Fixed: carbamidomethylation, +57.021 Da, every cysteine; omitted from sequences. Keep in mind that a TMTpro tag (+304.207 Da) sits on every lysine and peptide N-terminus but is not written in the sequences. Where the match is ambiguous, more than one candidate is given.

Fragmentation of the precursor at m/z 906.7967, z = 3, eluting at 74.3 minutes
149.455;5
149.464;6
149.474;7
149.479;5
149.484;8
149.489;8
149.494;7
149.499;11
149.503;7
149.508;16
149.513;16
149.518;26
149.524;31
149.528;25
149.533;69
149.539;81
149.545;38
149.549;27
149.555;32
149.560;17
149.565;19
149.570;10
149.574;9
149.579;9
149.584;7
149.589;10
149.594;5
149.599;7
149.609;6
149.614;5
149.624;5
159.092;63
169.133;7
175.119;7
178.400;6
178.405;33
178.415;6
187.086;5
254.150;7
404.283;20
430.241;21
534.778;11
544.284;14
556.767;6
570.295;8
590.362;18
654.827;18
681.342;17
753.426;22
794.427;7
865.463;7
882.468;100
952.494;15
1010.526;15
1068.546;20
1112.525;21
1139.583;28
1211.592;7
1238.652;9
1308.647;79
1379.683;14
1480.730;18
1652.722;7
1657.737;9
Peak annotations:
y1 175.119
y4 430.241
y5 544.284
y6 681.342
y7 794.427
y8 865.463
y9 952.494
y10 1112.525
y10^2 556.767
y11 1211.592
y12 1308.647
y12^2 654.827
y13 1379.683
y14 1480.730
b1 404.283
b2 590.362
b3 753.426
b4 882.468
b5 1068.546
b6 1139.583
b7 1238.652
Imm-W 159.092
Match: VWYEWAVTAPVCSAIHNPTGR
Reliability: 99%
Chemical formula: C118[13C]7H185N31[15N]2O33S
Precursor mass error: -1.0 ppm
Intensity explained: 45%
Backbone bonds with an ion: 18 of 20
Source protein: Protein arginine N-methyltransferase 5 (PRMT5, O14744)
Position in protein: 611-631
Species: Homo sapiens
Neutral mass: 2717.368 Da

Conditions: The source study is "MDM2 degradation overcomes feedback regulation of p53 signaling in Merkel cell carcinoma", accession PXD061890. The biological material was derived from Homo sapiens. The proteins underwent trypsin digestion. Fragmentation: HCD; instrument: Orbitrap Fusion Lumos.